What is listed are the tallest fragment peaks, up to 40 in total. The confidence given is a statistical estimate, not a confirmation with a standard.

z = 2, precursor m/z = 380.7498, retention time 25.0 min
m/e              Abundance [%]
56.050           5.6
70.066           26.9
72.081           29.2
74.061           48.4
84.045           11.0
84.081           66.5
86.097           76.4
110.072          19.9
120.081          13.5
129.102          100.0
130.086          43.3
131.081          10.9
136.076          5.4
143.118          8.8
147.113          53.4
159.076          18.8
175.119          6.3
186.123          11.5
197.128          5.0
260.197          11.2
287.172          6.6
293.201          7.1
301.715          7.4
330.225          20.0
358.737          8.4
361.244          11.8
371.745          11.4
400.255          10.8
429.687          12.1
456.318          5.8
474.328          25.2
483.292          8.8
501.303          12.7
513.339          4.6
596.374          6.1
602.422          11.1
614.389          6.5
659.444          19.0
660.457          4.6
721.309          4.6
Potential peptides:
#1 TGKLTLK, very strong, 99%
Modified residues: none; Formula: C34H65N9O10; Error: -0.5 ppm; Cleavages seen: 6 of 6; From protein: Desmoglein-1 (DSG1, Q02413); Species: Homo sapiens; Neutral mass: 759.485 Da
Fragment ions: a1+ = 74.061; K-NH3 immonium = 84.081; L/I immonium = 86.097; y1-H2O+ = 129.102; y1-NH3+ = 130.086; a2+ = 131.081; y1+ = 147.113; b2+ = 159.076; internal GK = 186.123; y2+ = 260.197; b3+ = 287.172; y5-NH3++ = 293.201; y5++ = 301.715; y6++ = 330.225; y3+ = 361.244; prec-H2O++ = 371.745; b4+ = 400.255; y4-H2O+ = 456.318; y4+ = 474.328; b5-H2O+ = 483.292; b5+ = 501.303; b6-H2O+ = 596.374; y5+ = 602.422; b6+ = 614.389; y6+ = 659.444

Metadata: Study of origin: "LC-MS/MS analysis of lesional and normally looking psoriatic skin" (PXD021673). Species sampled: Homo sapiens. Sample conditions: material: healthy skin; clinical group: healthy volunteer. The peptides come from proteins digested with trypsin. Instrument: Q Exactive, HCD.